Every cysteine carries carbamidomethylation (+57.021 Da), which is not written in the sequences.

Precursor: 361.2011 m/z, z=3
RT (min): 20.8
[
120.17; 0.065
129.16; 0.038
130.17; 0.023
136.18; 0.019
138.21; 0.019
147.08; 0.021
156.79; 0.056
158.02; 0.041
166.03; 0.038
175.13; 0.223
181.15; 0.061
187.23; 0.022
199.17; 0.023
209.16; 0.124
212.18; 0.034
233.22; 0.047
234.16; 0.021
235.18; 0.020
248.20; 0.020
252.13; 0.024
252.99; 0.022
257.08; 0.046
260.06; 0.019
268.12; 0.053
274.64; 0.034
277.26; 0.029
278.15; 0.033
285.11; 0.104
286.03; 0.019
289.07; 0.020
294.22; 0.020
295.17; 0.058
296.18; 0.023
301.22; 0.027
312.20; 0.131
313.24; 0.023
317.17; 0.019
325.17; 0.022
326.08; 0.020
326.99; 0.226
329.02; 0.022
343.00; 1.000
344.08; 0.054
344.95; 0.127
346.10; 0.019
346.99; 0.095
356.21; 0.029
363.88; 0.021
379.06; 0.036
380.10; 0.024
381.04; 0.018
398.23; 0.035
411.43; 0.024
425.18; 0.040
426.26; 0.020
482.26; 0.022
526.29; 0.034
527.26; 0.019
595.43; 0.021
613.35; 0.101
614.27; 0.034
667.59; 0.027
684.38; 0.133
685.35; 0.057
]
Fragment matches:
m/z 175.13: y1
m/z 312.20: y2
m/z 425.18: y3
m/z 526.29: y4
m/z 613.35: y5
m/z 684.38: y6
m/z 343.00: y6^2+
m/z 398.23: b3
m/z 294.22: y2-18
m/z 295.17: y2-17
m/z 120.17: imm F
m/z 614.27: y5 13C
m/z 685.35: y6 13C
Rank 1: LFHASTLHR - 99%
Mods: none
Calculated mass: 1080.5829 Da
Intensity explained: 50%
From protein: Eukaryotic translation initiation factor 3 subunit A (EIF3A, Q14152)
Protein positions: 290-298
Species: Homo sapiens

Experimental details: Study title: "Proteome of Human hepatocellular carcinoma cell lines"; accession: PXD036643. The biological source of the sample is Homo sapiens. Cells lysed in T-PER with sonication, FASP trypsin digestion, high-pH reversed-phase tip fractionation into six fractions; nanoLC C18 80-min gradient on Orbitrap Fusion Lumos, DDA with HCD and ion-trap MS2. Recorded for this sample: run type: fraction series; strain: HCCLM3; material: cultured cells; health: hepatocellular carcinoma; medium: DMEM with 10% fetal bovine serum; extract: whole-cell lysate tryptic peptides, high-pH reversed-phase fractionated; fraction: 6. Peptides were generated by digestion with trypsin. Dissociation method: HCD. Fragment m/z values are accurate only to about 0.5.